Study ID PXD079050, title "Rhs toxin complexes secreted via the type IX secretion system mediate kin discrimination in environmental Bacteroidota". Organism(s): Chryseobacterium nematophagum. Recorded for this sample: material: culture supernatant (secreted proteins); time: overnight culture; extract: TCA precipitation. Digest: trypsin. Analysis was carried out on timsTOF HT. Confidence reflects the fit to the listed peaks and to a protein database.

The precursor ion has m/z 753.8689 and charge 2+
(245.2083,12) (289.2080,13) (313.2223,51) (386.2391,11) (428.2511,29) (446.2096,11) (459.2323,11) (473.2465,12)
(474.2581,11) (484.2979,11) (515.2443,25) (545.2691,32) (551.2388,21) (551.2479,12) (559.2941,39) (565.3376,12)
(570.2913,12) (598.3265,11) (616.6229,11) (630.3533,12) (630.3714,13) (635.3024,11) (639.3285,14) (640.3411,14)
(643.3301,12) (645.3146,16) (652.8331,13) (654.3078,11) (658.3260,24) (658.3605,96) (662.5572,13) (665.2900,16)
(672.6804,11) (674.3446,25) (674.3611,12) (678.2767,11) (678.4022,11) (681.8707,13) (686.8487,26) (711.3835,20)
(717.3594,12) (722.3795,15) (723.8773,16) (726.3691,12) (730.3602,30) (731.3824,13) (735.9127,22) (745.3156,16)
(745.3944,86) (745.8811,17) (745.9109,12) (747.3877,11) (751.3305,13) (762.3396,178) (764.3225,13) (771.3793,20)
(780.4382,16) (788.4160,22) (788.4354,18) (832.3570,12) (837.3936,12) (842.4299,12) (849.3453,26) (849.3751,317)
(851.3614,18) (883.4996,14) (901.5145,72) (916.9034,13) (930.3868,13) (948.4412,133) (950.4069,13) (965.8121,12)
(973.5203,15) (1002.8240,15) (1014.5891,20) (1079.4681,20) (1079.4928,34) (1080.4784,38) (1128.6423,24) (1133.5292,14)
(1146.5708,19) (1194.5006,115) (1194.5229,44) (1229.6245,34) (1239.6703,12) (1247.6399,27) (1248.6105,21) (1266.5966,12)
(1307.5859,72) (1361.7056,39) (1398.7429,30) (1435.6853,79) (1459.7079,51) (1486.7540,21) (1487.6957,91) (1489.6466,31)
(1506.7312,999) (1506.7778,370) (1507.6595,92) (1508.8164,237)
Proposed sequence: AKIDMVSPNMNMR
Conf.: 99%
Alternative assignments: none
Modified residues: none
Chemical formula: C61H107N19O19S3
Theoretical neutral mass: 1505.7153 Da
Error: +5.3 ppm
Matched intensity: 51%
Bond coverage: 9 of 12
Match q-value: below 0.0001
Order not fixed by the main ion series: M10-R13
Ions assigned: b3 = 313.2223 | b4 = 428.2511 | y4 = 551.2388 | b5 = 559.2941 | b6-H2O = 640.3411 | y11++ = 654.3078 | b6 = 658.3605 | y5 = 665.2900 | y6-NH3 = 745.3156 | b7 = 745.3944 | y6 = 762.3396 | y7-NH3 = 832.3570 | b8 = 842.4299 | y7 = 849.3751 | y8 = 948.4412 | y9 = 1079.4681 | y10 = 1194.5006 | y11 = 1307.5859 | y12 = 1435.6853 | p = 1506.7312